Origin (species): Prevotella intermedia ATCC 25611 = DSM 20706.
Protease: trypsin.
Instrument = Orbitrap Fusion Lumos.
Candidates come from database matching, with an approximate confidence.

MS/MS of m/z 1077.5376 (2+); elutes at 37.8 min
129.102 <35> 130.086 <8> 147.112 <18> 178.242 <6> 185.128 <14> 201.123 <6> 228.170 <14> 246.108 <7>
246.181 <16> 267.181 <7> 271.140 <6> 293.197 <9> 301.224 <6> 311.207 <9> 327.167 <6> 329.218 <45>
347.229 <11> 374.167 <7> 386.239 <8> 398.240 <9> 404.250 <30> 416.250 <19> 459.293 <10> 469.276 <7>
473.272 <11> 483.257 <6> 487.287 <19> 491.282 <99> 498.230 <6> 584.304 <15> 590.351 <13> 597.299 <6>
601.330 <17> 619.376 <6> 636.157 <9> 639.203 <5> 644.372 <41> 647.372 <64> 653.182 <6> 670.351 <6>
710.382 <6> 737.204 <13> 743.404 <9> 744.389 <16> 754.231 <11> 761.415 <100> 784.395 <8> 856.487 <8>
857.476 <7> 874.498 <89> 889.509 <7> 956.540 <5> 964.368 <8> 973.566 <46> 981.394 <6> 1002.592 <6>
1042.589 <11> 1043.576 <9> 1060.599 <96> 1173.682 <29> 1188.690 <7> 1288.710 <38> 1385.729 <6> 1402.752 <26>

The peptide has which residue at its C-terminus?
That is lysine (K).

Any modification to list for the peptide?
Yes, as follows: trioxidation on C7.

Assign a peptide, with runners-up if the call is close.
KVTSANC(triox)NDLSVINGVSGTVK (prob. 0.90)

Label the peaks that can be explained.
147.11 y_1, 246.18 y_2, 347.23 y_3, 404.25 y_4, 491.28 y_5, 590.35 y_6, 647.37 y_7, 761.42 y_8, 874.50 y_9, 973.57 y_10, 1060.60 y_11, 1173.68 y_12, 1288.71 y_13, 1402.75 y_14, 228.17 b_2, 329.22 b_3, 416.25 b_4, 487.29 b_5, 601.33 b_6, 981.39 b_9, 129.10 y_1-18, 130.09 y_1-17, 386.24 y_4-18, 473.27 y_5-18, 743.40 y_8-18, 744.39 y_8-17, 856.49 y_9-18, 857.48 y_9-17, 956.54 y_10-17, 1042.59 y_11-18, 1043.58 y_11-17, 1385.73 y_14-17, 311.21 b_3-18, 398.24 b_4-18, 469.28 b_5-18, 584.30 b_6-17, 964.37 b_9-17, 301.22 a_3, 459.29 a_5, 201.12 int VT, 246.11 int SGT, 271.14 int NGV, 374.17 int TSAN

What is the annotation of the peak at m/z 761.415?
That's y_8 at m/z 761.415, in other words the last 8 residues (NGVSGTVK), charge 1+.